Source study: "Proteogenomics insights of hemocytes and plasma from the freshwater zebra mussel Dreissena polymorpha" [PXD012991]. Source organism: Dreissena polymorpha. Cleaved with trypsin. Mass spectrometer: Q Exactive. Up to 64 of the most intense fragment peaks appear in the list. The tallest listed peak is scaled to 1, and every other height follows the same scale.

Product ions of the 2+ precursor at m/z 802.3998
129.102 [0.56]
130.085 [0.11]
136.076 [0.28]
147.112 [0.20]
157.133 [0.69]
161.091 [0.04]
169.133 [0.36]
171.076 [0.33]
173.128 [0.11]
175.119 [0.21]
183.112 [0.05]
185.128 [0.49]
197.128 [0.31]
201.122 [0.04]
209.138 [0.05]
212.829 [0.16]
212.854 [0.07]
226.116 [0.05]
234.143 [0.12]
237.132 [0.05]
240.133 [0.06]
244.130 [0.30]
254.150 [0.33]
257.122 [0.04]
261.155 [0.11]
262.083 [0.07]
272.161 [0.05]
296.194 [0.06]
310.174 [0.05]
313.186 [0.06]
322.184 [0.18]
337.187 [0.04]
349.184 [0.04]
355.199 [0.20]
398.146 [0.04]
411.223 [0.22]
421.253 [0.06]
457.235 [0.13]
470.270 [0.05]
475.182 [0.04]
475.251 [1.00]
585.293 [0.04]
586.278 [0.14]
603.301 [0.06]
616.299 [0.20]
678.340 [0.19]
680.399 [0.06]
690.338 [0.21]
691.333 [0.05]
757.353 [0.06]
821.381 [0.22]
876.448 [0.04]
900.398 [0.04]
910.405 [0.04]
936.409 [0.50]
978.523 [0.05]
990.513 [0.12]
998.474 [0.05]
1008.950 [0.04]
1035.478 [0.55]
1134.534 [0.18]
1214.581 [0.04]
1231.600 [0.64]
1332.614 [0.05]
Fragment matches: 129.102 y1-H2O; 130.085 y1-NH3; 147.112 y1; 157.133 a2; 169.133 PV-CO internal; 173.128 LS-CO internal; 183.112 LS-H2O internal; 185.128 b2; 197.128 PV internal; 201.122 LS internal; 226.116 QP internal; 234.143 y2; 254.150 b3-H2O; 272.161 b3; 296.194 PVV internal; 355.199 b4-H2O; 411.223 PVVD internal; 457.235 y5-H2O; 470.270 b5; 475.251 y5; 585.293 y6-H2O; 586.278 y6-NH3; 603.301 y6; 616.299 y12++; 690.338 y7; 821.381 y8; 936.409 y9; 1035.478 y10; 1134.534 y11; 1214.581 y12-NH3; 1231.600 y12
Top candidate: ALSTPVVDMSQPGSSK - 99%
Mods: none
Theoretical neutral mass: 1602.7923 Da
Mass error: -4.5 ppm
Share of listed intensity explained: 72%
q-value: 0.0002
From protein: FHA domain-containing protein (DPMN_065973, A0A9D3YWY0)
Species: Dreissena polymorpha
Observed mass: 1602.785 Da